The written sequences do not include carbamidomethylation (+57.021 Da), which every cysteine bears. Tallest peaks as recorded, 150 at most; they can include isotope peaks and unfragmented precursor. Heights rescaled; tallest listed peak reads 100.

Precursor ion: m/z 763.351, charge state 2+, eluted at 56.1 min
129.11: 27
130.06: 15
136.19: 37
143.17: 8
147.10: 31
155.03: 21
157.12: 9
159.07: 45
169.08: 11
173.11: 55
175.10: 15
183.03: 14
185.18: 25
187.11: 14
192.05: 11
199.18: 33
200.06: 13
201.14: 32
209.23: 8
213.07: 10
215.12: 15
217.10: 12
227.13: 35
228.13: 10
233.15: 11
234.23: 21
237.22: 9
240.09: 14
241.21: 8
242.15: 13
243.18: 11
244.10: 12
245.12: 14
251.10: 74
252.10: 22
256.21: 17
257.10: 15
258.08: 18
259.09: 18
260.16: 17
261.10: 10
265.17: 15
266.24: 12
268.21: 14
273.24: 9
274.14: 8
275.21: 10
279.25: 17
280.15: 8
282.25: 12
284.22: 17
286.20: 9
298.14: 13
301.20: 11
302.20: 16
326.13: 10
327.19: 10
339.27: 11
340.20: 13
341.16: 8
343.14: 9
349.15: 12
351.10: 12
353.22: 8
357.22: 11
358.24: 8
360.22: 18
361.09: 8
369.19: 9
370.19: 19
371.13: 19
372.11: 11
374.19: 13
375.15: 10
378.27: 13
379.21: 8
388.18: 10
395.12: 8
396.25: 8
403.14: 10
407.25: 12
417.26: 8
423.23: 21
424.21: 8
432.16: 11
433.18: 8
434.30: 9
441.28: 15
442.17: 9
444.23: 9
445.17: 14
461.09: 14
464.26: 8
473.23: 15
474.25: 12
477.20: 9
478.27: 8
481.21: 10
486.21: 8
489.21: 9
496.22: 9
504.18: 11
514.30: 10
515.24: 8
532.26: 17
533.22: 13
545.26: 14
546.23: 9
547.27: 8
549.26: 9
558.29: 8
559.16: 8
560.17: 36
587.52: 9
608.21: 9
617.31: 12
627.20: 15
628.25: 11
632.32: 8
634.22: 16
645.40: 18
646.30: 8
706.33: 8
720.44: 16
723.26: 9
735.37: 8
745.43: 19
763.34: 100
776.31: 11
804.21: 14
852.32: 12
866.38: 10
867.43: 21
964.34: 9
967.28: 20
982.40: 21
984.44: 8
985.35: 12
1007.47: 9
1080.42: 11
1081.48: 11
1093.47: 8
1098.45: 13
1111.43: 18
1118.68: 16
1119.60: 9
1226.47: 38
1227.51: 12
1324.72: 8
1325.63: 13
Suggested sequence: LSVDEDFCHYLK
Posterior probability: 0.99
Close rivals: n/a
Modifications: only the fixed ones
Molecular formula: C68H100N16O22S
Backbone bonds with an ion: 10 of 11
Protein's organism: Homo sapiens
Stretches of unproven order: L1-S2
Fragment annotation: y1-H2O 129.11, immonium Y 136.19, y1 147.10, a2 173.11, b2-H2O 183.03, b2 201.14, y2-H2O 242.15, y2 260.16, y3 423.23, y3 13C 424.21, y4 560.17, y5 720.44, y6 867.43, y7 982.40, y8-H2O 1093.47, y8 1111.43, y9 1226.47, y9 13C 1227.51, y10 1325.63

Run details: The sample was taken from Homo sapiens. Recorded for this sample: run type: fraction series; strain: HCCLM3; material: cultured cells; health: hepatocellular carcinoma; medium: DMEM with 10% fetal bovine serum; extract: whole-cell lysate tryptic peptides, high-pH reversed-phase fractionated; fraction: 4. The peptides result from digestion with trypsin. Fragmentation: HCD; instrument: Q Exactive HF. Fragments were measured at unit resolution, so match them within 0.5 m/z.